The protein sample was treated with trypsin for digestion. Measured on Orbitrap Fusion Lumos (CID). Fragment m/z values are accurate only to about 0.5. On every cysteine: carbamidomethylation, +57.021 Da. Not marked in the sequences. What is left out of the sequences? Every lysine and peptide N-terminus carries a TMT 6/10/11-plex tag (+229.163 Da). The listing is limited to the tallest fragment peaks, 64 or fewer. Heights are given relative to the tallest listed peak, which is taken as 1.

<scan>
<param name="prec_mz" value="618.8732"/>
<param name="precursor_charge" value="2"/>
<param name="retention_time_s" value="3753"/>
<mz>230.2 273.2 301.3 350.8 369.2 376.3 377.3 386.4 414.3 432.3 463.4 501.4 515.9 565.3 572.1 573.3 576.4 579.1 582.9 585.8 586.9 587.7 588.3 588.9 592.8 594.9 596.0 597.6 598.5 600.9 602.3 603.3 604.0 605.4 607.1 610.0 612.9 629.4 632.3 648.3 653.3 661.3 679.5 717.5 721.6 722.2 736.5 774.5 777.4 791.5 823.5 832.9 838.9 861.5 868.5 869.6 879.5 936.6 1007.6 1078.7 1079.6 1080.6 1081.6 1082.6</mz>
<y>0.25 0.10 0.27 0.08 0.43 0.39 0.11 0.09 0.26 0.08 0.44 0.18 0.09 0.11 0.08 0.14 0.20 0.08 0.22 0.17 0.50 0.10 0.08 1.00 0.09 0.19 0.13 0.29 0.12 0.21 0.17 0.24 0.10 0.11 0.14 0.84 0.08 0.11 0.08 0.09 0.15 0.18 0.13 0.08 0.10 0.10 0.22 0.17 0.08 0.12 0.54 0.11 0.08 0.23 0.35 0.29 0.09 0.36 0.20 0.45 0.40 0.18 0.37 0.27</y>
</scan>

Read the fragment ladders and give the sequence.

Charge 2+ and m/z 618.8732 put the neutral mass of the precursor at 1235.732 Da.

y ions read from the C-terminal end; the starting point is water plus a proton (19.018):
y1 376.3: +357.3 = K(+229.16)
y2 463.4: +87.1 = S
y3 576.4: +113.0 = L/I
y4 736.5: +160.1 = C(+57.02)
y5 823.5: +87.0 = S
y6 936.6: +113.1 = L/I
From: last y ion; to: whole peptide (MH+); difference: 300.1 = A with the terminal +229.16

b ladder as read from the N-terminus, with a proton (1.007) as the base:
b1 301.3: +300.3 = A with the terminal +229.16
b2 414.3: +113.0 = L/I
b3 501.4: +87.1 = S
b4 661.3: +159.9 = C(+57.02)
b5 774.5: +113.2 = L/I
b6 861.5: +87.0 = S
Step from the last b ion to MH+ less water: 357.2 = K(+229.16)

The spectrum matches ALSCLSK, whose calculated mass is 1235.731 Da. The ladders do not distinguish L from I.

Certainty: very strong
Peaks accounted for: a1 273.2 | b1 301.3 | y1 376.3 | y1 iso1 377.3 | a2 386.4 | b2 414.3 | y2 463.4 | b3 501.4 | y3 576.4 | p-H2O 2+ 610.0 | b4 661.3 | y4 736.5 | b5 774.5 | y5 823.5 | b6 861.5 | y6 936.6